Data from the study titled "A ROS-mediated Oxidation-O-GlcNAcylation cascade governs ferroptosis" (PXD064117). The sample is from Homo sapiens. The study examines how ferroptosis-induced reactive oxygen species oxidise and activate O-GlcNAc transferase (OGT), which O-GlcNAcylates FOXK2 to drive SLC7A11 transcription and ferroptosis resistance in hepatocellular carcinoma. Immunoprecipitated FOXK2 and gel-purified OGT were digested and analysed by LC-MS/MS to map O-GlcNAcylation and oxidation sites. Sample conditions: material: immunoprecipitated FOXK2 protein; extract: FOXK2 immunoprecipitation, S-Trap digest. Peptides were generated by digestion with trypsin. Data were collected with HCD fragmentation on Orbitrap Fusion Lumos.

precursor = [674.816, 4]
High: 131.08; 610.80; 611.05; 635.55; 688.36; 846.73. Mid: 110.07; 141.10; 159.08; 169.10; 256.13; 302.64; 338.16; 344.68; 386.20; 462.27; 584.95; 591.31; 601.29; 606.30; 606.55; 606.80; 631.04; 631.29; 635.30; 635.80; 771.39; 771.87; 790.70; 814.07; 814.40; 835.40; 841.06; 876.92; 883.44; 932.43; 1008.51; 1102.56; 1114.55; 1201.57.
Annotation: y4 462.27, y5 591.31, y6 688.36, y6++ 344.68, y18++ 932.43, y23+++ 790.70, y25+++ 846.73, y25++++ 635.30, b2 159.08, b3 256.13, b12 1102.56, y7-H3PO4++ 386.20, y11-H3PO4 1114.55, y12-H3PO4 1201.57, y12-H3PO4++ 601.29, y18-H3PO4++ 883.44, a2 131.08, int(AP-CO) 141.10, int(AP) 169.10, imm(H) 110.07, y25++++ isotope 635.55, y25++++ 2nd isotope 635.80
Proposed sequence: SAPASPNHAGVLSAHSSGAQT[Phospho]PESLSR, probability 90%
PTMs: phosphorylation on T21
Elemental formula: C108H175N36O43P
Calculated monoisotopic mass: 2695.2351 Da
Share of listed intensity explained: 57%
Bonds covered: 8 of 26
Species: Homo sapiens
Observed mass: 2695.235 Da